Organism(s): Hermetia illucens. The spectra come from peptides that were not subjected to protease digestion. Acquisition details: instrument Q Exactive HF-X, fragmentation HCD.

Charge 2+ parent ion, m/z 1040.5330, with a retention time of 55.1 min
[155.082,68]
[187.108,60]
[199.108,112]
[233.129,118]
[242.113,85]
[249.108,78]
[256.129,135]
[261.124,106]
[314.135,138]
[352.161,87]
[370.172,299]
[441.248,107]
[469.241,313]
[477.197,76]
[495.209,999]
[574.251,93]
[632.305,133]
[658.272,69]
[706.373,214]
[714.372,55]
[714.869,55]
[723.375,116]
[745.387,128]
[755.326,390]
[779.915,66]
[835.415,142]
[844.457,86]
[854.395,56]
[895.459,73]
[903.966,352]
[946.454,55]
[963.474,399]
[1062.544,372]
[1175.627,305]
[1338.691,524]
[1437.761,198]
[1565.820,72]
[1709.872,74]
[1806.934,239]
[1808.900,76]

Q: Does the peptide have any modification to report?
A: None to report.

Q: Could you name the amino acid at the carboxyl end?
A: It is glutamate (E).

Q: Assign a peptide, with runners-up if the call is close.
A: SSVPGSQVYLVQESRTITE (confidence 0.99)

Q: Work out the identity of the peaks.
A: 155.082 [internal PG]; 187.108 [internal SV]; 242.113 [internal PGS]; 249.108 [y2]; 256.129 [b3-H2O]; 370.172 [internal PGSQ]; 469.241 [internal PGSQV]; 632.305 [internal PGSQVY]; 706.373 [y6]; 835.415 [y7]; 895.459 [y16-NH3²⁺]; 903.966 [y16²⁺]; 946.454 [y8-NH3]; 963.474 [y8]; 1062.544 [y9]; 1175.627 [y10]; 1338.691 [y11]; 1437.761 [y12]; 1565.820 [y13]; 1709.872 [y15]; 1806.934 [y16]

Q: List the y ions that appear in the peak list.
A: y2, y6, y7, y8, y9, y10, y11, y12, y13, y15 and y16.

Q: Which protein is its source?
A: Myosin tail domain-containing protein (HERILL_LOCUS5820, A0A7R8YUI8), residues 610 to 628.

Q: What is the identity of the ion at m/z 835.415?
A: What appears at m/z 835.415 is y7, namely the last 7 residues (ESRTITE), charge 1+.

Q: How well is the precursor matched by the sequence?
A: Since the calculated m/z is 1040.5315, the error works out to +1.5 ppm.